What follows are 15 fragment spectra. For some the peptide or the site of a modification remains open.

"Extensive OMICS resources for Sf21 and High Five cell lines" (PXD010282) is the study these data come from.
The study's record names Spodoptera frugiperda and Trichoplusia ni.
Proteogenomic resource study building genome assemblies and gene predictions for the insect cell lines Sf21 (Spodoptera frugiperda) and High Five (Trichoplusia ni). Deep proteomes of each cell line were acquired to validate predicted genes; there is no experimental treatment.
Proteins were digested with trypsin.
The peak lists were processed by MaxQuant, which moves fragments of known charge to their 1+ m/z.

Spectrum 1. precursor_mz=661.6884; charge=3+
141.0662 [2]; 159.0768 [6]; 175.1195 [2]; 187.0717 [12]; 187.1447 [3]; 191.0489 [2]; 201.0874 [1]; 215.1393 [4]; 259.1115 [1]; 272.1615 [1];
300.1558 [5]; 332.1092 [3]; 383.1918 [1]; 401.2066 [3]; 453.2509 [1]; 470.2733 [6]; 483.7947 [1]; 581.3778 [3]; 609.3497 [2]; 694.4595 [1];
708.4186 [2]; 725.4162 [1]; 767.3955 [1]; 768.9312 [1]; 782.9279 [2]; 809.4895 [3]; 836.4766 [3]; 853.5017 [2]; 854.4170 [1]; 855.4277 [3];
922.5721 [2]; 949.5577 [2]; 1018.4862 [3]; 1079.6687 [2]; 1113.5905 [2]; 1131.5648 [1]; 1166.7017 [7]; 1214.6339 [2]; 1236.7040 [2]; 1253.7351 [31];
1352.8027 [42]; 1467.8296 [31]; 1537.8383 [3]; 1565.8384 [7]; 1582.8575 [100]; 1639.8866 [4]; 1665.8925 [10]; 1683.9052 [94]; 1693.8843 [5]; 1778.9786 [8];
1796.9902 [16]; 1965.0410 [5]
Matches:
  GELTNDVSSLLQVRPPTR via the M+1 peak [90%]
Peaks accounted for:
175.1195  y1
470.2733  y4
853.5017  y7
483.7947  y8++
1079.6687  y9
1166.7017  y10
1253.7351  y11
1352.8027  y12
1467.8296  y13
187.0717  b2
300.1558  b3
401.2066  b4
453.2509  y4-NH3
609.3497  y5-NH3
708.4186  y6-NH3
836.4766  y7-NH3
949.5577  y8-NH3
1236.7040  y11-NH3
725.4162  y13-H2O++
782.9279  y14-NH3++
1665.8925  y15-NH3
1778.9786  y16-NH3
383.1918  b4-H2O
159.0768  a2
272.1615  a3
187.1447  internal LT-CO
215.1393  internal LT

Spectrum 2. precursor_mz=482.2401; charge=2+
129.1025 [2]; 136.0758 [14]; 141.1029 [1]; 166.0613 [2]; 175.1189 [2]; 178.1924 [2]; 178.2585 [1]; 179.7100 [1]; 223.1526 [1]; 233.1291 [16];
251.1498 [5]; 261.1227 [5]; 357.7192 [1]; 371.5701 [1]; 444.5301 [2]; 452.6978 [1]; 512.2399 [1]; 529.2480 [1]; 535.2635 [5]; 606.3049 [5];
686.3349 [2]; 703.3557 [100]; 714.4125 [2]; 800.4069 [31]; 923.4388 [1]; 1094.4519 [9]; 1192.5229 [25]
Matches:
  YPPATMQR [95%]
Peaks accounted for:
175.1189  y1
535.2635  y4
606.3049  y5
703.3557  y6
800.4069  y7
261.1227  b2
686.3349  y6-NH3
233.1291  a2
136.0758  Y immonium

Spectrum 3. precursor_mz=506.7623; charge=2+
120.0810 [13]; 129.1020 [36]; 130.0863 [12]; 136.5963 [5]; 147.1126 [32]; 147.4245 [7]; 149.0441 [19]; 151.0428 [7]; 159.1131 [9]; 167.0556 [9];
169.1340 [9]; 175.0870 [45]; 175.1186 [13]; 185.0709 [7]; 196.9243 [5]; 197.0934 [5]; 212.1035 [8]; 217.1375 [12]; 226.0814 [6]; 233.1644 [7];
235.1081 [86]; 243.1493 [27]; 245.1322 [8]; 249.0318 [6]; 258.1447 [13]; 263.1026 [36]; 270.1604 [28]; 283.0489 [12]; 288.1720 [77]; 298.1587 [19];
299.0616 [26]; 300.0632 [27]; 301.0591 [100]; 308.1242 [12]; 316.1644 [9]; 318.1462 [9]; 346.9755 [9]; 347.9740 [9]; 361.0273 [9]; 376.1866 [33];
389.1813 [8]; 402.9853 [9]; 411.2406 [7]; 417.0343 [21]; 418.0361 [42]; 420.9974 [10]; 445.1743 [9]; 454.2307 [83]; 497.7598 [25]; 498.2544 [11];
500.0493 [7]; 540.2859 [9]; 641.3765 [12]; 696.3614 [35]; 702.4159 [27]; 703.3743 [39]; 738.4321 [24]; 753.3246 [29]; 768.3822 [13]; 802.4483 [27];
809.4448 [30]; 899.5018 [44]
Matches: no peptide assigned

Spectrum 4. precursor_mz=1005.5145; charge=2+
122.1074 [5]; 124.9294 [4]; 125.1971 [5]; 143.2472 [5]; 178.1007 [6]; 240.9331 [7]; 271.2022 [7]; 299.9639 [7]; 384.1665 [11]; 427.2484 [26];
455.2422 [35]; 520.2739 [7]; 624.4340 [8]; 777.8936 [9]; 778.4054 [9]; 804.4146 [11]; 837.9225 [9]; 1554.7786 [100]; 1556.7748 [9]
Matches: unassigned

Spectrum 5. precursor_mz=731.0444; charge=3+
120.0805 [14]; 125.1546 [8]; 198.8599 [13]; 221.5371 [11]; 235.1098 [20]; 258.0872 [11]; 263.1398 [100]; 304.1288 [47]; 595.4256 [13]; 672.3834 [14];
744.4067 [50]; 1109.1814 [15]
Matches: no confident match

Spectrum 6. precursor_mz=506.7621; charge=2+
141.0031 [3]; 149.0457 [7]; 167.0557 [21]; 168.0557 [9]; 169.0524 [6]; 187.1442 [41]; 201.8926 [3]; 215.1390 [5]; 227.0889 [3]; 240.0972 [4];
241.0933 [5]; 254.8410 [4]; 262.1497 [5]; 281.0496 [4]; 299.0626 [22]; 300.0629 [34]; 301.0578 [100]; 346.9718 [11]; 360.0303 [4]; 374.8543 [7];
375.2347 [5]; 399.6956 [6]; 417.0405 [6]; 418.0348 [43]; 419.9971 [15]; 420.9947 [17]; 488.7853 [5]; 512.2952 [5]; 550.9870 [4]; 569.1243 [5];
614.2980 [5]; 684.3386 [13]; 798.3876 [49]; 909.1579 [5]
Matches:
  TLNGDHLSR [85%]
  none of these [15%]
Peaks accounted for:
262.1497  y2
375.2347  y3
512.2952  y4
684.3386  y6
798.3876  y7
399.6956  y7++
215.1390  b2
187.1442  a2

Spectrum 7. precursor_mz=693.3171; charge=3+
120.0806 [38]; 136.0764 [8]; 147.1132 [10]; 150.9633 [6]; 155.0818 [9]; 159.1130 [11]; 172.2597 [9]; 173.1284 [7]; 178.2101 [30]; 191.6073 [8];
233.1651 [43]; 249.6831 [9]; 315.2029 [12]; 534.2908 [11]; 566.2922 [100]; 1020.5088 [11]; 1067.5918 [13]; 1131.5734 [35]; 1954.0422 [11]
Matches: unknown

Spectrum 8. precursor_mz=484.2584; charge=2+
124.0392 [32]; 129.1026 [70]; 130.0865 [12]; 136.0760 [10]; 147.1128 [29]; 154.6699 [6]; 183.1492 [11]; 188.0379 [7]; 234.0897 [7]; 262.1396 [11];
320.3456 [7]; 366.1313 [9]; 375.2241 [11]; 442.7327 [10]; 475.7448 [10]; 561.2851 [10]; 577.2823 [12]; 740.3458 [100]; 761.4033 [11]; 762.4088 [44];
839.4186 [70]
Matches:
  KVYSDLDK [98%]
Peaks accounted for:
147.1128  y1
262.1396  y2
375.2241  y3
577.2823  y5
740.3458  y6
839.4186  y7
129.1026  y1-H2O
130.0865  y1-NH3
475.7448  parent-NH3++
366.1313  internal YSD
136.0760  Y immonium

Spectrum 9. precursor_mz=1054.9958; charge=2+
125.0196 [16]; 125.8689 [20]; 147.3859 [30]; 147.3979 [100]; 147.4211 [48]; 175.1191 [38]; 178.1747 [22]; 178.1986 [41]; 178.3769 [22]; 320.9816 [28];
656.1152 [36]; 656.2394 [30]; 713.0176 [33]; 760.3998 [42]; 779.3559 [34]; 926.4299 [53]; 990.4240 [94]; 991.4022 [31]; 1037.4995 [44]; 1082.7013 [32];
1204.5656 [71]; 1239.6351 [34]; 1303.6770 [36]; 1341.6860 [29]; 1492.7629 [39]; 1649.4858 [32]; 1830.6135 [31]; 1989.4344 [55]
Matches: none found

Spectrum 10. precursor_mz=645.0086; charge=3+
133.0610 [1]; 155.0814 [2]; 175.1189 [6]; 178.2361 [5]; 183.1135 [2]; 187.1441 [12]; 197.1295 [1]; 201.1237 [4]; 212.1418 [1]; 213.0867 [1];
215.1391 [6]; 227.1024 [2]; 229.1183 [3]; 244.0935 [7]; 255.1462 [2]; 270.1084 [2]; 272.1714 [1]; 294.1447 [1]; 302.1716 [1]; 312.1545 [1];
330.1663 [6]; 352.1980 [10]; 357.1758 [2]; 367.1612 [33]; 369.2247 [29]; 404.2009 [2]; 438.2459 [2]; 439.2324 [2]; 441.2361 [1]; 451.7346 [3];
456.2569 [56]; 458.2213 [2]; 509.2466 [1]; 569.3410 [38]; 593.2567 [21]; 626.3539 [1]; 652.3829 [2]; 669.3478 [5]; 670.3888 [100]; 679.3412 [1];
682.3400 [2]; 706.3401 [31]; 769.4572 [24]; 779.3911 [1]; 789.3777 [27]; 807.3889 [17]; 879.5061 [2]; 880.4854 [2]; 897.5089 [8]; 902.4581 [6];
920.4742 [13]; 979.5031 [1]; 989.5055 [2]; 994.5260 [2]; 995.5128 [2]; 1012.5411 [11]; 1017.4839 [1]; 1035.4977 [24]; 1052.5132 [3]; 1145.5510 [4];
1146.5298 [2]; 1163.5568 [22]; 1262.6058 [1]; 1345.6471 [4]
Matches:
  GSSFAVMAERARTLSPPR [90%]
Peaks accounted for:
175.1189  y1
272.1714  y2
369.2247  y3
456.2569  y4
569.3410  y5
670.3888  y6
255.1462  y2-NH3
352.1980  y3-NH3
438.2459  y4-H2O
439.2324  y4-NH3
652.3829  y6-H2O
183.1135  internal LS-H2O
187.1441  internal TL-CO
197.1295  internal TL-H2O
201.1237  internal LS
215.1391  internal TL
302.1716  internal TLS

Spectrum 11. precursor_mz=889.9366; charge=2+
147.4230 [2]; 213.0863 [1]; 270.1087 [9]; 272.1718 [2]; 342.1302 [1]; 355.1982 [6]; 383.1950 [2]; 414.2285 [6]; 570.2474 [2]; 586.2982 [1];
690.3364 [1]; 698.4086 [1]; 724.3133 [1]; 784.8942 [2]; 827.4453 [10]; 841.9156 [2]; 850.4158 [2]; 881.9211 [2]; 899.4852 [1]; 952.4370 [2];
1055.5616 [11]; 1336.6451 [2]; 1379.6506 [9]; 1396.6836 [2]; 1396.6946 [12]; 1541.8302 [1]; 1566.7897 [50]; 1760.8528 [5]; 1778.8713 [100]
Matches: not identified

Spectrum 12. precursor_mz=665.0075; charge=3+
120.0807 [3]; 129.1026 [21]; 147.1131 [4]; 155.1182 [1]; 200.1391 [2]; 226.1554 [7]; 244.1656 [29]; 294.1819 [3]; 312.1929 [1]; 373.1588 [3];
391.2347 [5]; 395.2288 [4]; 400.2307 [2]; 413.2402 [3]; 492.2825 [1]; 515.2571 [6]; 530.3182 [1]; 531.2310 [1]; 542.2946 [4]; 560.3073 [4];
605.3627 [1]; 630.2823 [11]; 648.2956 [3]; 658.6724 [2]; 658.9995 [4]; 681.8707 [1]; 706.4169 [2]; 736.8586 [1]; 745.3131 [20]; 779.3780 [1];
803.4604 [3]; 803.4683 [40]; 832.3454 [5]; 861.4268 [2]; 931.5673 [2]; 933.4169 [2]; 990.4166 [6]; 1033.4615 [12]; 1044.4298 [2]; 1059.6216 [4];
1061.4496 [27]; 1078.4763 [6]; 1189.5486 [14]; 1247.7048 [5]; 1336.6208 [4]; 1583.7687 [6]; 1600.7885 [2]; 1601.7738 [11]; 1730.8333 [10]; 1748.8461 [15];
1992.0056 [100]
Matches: not identified

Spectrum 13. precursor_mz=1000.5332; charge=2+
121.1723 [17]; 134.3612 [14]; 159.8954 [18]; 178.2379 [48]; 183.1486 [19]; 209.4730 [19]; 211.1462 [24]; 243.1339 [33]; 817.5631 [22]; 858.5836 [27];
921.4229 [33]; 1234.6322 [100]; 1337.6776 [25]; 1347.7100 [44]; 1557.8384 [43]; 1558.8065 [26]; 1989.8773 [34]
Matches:
  LEAEPLLSILDTESVQSR [90%]
Peaks accounted for:
921.4229  y8
1234.6322  y11
1347.7100  y12
1557.8384  y14
243.1339  b2

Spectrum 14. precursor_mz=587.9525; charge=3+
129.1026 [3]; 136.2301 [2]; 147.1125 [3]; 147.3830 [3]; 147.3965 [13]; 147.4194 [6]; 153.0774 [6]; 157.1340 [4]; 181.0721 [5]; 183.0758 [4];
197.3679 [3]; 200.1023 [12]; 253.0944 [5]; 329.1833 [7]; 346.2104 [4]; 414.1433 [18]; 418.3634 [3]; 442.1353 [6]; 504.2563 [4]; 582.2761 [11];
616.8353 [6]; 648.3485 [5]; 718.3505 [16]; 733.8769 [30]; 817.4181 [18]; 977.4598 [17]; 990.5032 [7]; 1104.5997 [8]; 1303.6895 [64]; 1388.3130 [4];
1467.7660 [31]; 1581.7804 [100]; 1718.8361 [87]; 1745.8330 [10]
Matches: unknown

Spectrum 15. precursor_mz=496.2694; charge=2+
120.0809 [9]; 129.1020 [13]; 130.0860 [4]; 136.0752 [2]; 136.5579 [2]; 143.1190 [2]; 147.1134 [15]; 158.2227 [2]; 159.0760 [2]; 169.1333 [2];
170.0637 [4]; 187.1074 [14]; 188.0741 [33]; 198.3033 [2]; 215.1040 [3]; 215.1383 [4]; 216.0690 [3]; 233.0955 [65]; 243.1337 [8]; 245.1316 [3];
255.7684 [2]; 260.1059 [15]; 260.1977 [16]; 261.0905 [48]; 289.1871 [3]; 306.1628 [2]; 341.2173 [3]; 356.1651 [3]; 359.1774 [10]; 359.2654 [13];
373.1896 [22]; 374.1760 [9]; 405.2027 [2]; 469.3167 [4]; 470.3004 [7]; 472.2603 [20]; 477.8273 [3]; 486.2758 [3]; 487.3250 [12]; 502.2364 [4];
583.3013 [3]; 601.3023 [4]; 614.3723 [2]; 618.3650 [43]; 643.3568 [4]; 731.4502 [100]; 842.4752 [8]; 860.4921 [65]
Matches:
  MELMQVLK [99%]
Peaks accounted for:
147.1134  y1
260.1977  y2
359.2654  y3
487.3250  y4
618.3650  y5
731.4502  y6
860.4921  y7
261.0905  b2
374.1760  b3
129.1020  y1-H2O
130.0860  y1-NH3
469.3167  y4-H2O
470.3004  y4-NH3
842.4752  y7-H2O
356.1651  b3-H2O
233.0955  a2
215.1383  internal EL-CO
243.1337  internal EL
245.1316  internal LM
260.1059  internal MQ
341.2173  internal QVL
359.1774  internal MQV
373.1896  internal LMQ
472.2603  internal LMQV
502.2364  internal ELMQ